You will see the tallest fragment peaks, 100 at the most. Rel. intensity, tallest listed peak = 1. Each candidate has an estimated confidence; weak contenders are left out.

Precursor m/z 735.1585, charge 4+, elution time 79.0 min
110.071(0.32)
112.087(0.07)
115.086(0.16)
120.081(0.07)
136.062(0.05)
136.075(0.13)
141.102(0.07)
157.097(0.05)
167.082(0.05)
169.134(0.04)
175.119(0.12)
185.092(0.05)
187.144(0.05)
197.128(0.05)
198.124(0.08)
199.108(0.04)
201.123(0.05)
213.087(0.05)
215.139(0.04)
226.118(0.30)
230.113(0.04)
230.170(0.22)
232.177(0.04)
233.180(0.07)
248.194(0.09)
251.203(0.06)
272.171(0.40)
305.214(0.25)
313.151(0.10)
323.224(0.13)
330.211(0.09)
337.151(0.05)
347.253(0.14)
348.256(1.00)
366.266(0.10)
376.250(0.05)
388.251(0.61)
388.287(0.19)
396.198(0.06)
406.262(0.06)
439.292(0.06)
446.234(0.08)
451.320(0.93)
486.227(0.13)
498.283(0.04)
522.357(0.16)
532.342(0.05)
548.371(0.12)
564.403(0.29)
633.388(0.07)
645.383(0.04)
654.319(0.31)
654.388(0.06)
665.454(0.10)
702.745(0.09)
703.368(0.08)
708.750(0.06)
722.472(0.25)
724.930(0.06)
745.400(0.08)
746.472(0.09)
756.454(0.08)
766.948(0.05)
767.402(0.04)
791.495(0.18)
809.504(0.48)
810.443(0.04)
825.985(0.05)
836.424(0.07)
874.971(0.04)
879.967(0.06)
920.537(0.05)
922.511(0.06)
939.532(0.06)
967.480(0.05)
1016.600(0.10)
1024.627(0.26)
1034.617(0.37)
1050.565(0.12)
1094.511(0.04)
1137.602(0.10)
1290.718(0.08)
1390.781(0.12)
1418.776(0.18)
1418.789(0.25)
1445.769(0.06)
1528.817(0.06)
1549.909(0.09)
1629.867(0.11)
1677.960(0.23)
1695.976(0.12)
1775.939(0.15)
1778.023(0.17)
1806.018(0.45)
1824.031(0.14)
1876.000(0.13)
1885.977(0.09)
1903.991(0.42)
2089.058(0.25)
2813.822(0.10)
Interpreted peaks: 112.087 imm(R-NH3) | 305.214 whole tag | 313.151 int. SPQ | 451.320 y1 | 486.227 b1 | 564.403 y2 | 654.319 b3 | 665.454 y3 | 722.472 y4 | 724.930 b11-H3PO4++ | 756.454 b5-H3PO4 | 767.402 b4 | 791.495 y5-H2O | 809.504 y5 | 836.424 b5-H2O | 879.967 b13-NH3++ | 920.537 y6-NH3 | 1016.600 y7-H2O | 1034.617 y7 | 1290.718 y9 | 1445.769 b10 | 1528.817 b11-H2O | 1549.909 b12-H3PO4 | 1629.867 b12-H2O | 1677.960 b13-H3PO4 | 1775.939 b13 | 1806.018 b14-H3PO4 | 1876.000 a14 | 1885.977 b14-H2O | 1903.991 b14
Best candidate: [TMTpro]-T[Phospho]PALSPQRPLTTQQPQSGTLK[TMTpro]
Probability correct: 99%
Modified residues: a TMTpro tag on the N-terminus, phosphorylation on T1 and a TMTpro tag on K21
Formula: C113[13C]14H216N31[15N]4O41P
Precursor mass error: +2.3 ppm
Intensity explained: 41%
Cleavages seen: 12 of 20
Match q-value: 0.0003
Source protein: Synapsin-2 (Syn2, Q63537)
Protein positions: 422-442
Measured neutral mass: 2936.605 Da
Order not shown by the fragments: P2-A3, S5-L10, P15-Q16

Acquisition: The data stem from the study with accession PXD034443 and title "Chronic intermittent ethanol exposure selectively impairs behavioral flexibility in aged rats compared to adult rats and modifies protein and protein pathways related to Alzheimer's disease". Species sampled: Rattus norvegicus. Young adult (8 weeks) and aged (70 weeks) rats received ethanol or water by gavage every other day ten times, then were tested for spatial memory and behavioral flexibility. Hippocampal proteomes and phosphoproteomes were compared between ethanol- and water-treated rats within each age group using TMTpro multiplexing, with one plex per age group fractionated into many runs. The sample: material: hippocampus; time: aged (70 weeks old at start); extract: phosphopeptide enrichment; tmt mix: ethanol gavage and water gavage rats; fraction: 5. Proteins were cut into peptides with trypsin. Data acquired on Q Exactive HF.